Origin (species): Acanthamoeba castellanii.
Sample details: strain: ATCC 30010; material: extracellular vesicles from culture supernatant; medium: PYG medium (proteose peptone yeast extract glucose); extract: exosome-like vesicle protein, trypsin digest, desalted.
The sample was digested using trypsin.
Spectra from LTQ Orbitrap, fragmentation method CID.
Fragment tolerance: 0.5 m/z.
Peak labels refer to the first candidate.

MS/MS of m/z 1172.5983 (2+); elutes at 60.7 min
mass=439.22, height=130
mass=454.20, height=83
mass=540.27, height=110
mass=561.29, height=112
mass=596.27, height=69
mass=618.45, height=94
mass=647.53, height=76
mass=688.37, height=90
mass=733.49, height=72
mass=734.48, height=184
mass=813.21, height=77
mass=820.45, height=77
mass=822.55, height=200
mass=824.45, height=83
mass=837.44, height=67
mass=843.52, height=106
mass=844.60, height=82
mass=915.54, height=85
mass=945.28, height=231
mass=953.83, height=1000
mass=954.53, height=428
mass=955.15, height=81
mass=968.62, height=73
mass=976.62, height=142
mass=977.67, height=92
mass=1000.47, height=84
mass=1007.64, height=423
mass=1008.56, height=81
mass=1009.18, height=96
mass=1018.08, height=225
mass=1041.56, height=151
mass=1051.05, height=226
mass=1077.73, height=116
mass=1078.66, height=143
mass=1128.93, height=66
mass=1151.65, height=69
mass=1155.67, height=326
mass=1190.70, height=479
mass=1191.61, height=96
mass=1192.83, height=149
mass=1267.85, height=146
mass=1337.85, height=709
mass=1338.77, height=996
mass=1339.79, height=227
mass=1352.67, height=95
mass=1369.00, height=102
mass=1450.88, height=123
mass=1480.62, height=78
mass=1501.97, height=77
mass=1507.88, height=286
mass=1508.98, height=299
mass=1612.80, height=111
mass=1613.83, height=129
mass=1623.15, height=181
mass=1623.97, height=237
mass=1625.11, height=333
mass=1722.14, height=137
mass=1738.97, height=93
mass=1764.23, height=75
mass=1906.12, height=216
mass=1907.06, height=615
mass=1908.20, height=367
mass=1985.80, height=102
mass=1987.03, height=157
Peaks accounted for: 733.49 y6 | 976.62 y8 | 1077.73 y9 | 1190.70 y10 | 596.27 y10^2+ | 1337.85 y11 | 1450.88 y12 | 1507.88 y13 | 1623.15 y14 | 1722.14 y15 | 1906.12 y17 | 953.83 y17^2+ | 439.22 b3 | 837.44 b7 | 1007.64 b9 | 1267.85 b11 | 1369.00 b12 | 618.45 y5-H2O | 843.52 y7-H2O | 820.45 b7-NH3 | 977.67 y8 isotope | 1008.56 b9 isotope | 1191.61 y10 isotope | 1508.98 y13 isotope
Best match: YFQPSVDGIFLTDQPYNLVK
Confidence: confident
Alternative assignments: nothing close
Modifications: none
Chemical formula: C111H162N24O32
Theoretical neutral mass: 2343.1787 Da
Precursor mass error: +1.4 ppm
Share of listed intensity explained: 42%
Cleavages seen: 10 of 19
From protein: Carboxylic ester hydrolase (ACA1_183640, L8H9L6)